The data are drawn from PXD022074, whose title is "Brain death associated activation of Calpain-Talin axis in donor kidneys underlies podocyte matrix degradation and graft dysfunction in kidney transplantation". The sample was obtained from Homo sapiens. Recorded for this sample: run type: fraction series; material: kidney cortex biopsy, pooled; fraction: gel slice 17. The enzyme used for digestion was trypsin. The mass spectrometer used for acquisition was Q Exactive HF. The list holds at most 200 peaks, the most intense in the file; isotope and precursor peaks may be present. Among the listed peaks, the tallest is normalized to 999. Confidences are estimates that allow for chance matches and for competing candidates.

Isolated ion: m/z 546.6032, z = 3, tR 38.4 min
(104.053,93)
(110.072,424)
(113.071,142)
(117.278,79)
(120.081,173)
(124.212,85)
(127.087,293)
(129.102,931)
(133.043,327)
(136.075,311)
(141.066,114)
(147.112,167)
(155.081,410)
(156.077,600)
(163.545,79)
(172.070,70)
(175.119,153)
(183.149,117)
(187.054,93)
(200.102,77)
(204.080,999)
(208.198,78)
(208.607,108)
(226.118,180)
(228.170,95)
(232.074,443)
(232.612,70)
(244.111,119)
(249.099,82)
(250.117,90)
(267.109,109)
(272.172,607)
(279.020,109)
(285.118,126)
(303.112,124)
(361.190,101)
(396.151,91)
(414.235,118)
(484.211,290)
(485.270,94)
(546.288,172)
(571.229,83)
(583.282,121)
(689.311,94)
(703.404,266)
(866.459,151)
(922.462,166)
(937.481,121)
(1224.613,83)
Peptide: C(+57.02)AADVKAPLEVAQEH [very strong]
Precursor error: -0.1 ppm | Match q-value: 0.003 | Organism: Homo sapiens | Precursor neutral mass: 1636.788 Da | Order not fixed by the main ion series: C1-A2, D4-A7, P8-E10, A12-Q13
Fragment annotation: 110.07 [H immonium], 133.04 [a1], 156.08 [y1], 204.08 [a2], 232.07 [b2], 267.11 [y2-18], 285.12 [y2], 303.11 [b3], 396.15 [y3-17], 414.24 [int ADVK], 484.21 [y4], 583.28 [y5], 922.46 [y8]